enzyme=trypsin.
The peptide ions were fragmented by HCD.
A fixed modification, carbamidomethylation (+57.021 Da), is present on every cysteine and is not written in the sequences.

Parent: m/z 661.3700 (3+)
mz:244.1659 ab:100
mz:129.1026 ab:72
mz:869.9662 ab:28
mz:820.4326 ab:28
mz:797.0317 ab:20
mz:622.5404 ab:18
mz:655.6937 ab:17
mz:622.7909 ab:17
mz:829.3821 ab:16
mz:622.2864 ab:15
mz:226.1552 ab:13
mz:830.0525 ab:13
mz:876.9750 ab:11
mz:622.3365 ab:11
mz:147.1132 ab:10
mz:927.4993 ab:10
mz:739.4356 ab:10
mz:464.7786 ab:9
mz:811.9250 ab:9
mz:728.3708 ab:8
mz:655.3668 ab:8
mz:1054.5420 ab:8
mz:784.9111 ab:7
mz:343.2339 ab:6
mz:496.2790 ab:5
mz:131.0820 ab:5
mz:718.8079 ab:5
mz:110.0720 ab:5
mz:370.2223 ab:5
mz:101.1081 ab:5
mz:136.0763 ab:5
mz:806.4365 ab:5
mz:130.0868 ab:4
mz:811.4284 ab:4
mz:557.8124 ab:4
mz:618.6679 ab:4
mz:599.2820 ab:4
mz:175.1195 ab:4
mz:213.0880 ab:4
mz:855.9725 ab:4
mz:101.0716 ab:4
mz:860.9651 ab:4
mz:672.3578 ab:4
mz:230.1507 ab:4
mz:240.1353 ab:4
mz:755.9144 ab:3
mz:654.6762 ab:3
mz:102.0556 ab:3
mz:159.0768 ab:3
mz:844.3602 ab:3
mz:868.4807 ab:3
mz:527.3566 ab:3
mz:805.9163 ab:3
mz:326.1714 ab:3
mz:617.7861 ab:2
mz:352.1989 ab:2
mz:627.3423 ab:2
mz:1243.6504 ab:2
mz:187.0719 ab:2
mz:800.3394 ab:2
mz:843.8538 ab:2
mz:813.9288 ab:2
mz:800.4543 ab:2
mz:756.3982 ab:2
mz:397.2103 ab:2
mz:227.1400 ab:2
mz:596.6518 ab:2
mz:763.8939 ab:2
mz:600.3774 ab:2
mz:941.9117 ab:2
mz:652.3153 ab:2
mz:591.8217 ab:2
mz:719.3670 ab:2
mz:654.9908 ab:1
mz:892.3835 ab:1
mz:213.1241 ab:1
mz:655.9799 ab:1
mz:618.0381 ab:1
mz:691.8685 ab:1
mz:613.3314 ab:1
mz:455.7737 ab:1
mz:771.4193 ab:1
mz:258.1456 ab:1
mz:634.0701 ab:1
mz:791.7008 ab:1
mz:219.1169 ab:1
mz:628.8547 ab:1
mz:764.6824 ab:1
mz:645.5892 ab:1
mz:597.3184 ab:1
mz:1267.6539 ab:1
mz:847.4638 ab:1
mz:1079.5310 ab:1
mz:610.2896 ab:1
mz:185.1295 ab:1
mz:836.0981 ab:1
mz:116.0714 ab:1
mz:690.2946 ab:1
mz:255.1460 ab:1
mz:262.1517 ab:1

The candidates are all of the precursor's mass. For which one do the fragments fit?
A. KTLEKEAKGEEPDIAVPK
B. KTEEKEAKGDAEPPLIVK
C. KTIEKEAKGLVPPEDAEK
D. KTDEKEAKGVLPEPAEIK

KTLEKEAKGEEPDIAVPK, choice A. Matched ions (b and y): 25 for A, 4 for B, 14 for C and 4 for D.

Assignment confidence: 90%
Assignments:
  101.1081 a1
  102.0556 immonium E
  129.1026 y1-H2O
  130.0868 y1-NH3
  147.1132 y1
  159.0768 internal GE-CO
  185.1295 internal IA
  187.0719 internal GE
  213.0880 internal PD
  213.1241 b2-NH3
  226.1552 y2-H2O
  227.1400 y2-NH3
  230.1507 b2
  240.1353 internal EK-H2O
  244.1659 y2
  258.1456 internal EK
  326.1714 internal PDI
  343.2339 b3
  370.2223 y7++
  397.2103 internal PDIA
  455.7737 b8-H2O++
  464.7786 b8++
  496.2790 internal PDIAV
  527.3566 y5
  557.8124 b10++
  591.8217 y11++
  600.3774 b5
  613.3314 b11-H2O++
  618.6679 y17+++
  622.3365 b11++
  627.3423 y12++
  655.3668 parent-H2O+++
  655.6937 parent-NH3+++
  691.8685 y13++
  719.3670 b13-H2O++
  728.3708 b13++
  739.4356 y7
  755.9144 y14++
  784.9111 b14++
  800.4543 b7
  811.4284 b15-H2O++
  811.9250 b15-NH3++
  820.4326 b15++
  860.9651 b16-H2O++
  868.4807 y8
  869.9662 b16++
  876.9750 y16++
  927.4993 y17++
  1054.5420 y10
  1243.6504 b11